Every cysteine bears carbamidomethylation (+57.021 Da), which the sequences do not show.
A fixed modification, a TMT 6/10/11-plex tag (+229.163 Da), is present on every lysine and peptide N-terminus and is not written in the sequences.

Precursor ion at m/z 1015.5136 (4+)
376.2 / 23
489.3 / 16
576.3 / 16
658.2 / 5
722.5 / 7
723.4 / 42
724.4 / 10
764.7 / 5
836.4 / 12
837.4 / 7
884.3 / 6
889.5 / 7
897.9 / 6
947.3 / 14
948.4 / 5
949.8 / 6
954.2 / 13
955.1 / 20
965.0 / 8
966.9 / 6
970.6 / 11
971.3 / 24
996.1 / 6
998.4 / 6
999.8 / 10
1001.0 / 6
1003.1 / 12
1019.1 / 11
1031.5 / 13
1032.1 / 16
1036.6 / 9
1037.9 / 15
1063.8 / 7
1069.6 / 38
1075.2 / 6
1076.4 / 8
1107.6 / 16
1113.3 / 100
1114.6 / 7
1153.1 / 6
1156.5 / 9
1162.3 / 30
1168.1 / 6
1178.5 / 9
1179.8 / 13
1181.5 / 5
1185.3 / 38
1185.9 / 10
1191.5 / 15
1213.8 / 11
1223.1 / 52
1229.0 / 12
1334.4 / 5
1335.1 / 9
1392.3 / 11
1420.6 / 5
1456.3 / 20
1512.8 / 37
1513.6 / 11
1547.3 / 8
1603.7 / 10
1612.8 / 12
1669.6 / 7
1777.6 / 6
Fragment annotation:
mz,ion
376.2,y1 +K
489.3,y2 +L
576.3,y3 +S
723.4,y4 +F
836.4,y5 +I
1036.6,y7 +SL
722.5,b8(2+)
1019.1,b13(2+)
1213.8,b16(2+) +DNC
1420.6,b20(2+)
1003.1,y16-18(2+)
1031.5,b5-98
954.2,y15(2+) or b12(2+)
1076.4,b14(2+) or y17(2+)
724.4,y4 iso1
837.4,y5 iso1
Assignment: KLS[+79.9663]DFGQETSYIEDNCNQNGAISLIFSLK (possible); else KLSDFGQETS[+79.9663]YIEDNCNQNGAISLIFSLK (unlikely); else KLSDFGQET[+79.9663]SYIEDNCNQNGAISLIFSLK (unlikely); else KLSDFGQETSYIEDNCNQNGAIS[+79.9663]LIFSLK (unlikely)
These differ only in where the modification sits.
Species: Homo sapiens

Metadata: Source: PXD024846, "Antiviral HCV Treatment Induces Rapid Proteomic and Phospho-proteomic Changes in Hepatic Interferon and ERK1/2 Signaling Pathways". Source species: Homo sapiens. Sample details: material: liver biopsy; clinical group: chronic hepatitis C virus infection; treatment: before and after direct-acting antiviral therapy mixed in TMT plex. For these measurements the instrument was Orbitrap Fusion. Fragment masses are of low resolution, good to about 0.5 m/z.